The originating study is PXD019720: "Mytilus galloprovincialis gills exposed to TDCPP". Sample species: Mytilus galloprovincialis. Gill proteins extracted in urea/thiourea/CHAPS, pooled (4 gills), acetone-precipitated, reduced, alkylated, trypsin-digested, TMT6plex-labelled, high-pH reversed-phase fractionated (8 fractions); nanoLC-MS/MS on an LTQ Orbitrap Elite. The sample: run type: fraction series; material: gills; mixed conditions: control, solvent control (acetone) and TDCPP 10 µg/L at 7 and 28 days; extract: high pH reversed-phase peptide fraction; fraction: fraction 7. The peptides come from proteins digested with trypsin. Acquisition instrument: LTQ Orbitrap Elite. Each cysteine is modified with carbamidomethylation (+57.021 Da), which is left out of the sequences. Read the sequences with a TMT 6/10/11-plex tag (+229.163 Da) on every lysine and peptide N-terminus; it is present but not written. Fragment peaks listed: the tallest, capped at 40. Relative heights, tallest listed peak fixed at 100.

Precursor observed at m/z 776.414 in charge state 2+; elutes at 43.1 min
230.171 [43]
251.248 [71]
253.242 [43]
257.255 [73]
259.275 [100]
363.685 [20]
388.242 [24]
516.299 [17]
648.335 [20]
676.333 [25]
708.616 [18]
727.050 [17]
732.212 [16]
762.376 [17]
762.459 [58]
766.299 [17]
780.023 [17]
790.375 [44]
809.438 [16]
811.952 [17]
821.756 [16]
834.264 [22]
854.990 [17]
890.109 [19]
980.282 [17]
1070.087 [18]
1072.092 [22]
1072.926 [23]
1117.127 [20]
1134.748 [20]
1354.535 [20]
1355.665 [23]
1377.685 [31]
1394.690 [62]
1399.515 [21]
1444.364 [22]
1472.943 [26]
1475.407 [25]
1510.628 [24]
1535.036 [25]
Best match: SAQCNPTSTK (90%)
Modifications: only the fixed ones; Chemical formula: C58[13C]8H112N16[15N]2O22S; Theoretical neutral mass: 1550.8128 Da; Bonds covered: 4 of 9; Neutral mass: 1550.813 Da
Ion assignments: y5 (762.459); b5 (790.375); intact tag (230.171); b4 (676.333); b2 (388.242); a4 (648.335); b3 (516.299); a5 (762.376)